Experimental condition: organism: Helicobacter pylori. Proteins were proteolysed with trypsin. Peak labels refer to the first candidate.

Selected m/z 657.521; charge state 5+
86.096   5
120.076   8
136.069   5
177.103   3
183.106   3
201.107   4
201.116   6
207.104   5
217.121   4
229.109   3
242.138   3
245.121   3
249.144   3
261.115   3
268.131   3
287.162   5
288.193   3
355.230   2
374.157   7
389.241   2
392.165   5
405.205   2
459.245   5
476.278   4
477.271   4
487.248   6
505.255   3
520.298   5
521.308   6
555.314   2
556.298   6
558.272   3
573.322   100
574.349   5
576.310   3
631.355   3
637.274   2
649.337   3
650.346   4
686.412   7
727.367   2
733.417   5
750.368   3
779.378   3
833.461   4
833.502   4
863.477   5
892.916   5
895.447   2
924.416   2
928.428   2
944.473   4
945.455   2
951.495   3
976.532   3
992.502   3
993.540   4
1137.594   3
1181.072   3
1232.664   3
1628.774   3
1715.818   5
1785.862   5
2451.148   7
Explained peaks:
* 476.278 = y4
* 573.322 = y5 +P
* 686.412 = y6 +I
* 833.502 = y7 +F
* 505.255 = b4
* 576.310 = b5 +A
* 2451.148 = b23
* 459.245 = y4-NH3
* 555.314 = y5-H2O
* 556.298 = y5-NH3
* 487.248 = b4-H2O
* 477.271 = a4
* 86.096 = imm. L/I
Proposed sequence: EVYIAGILQHIEEAGIHSGDSAC(+57.02)FIPSTLR
Conf.: 60%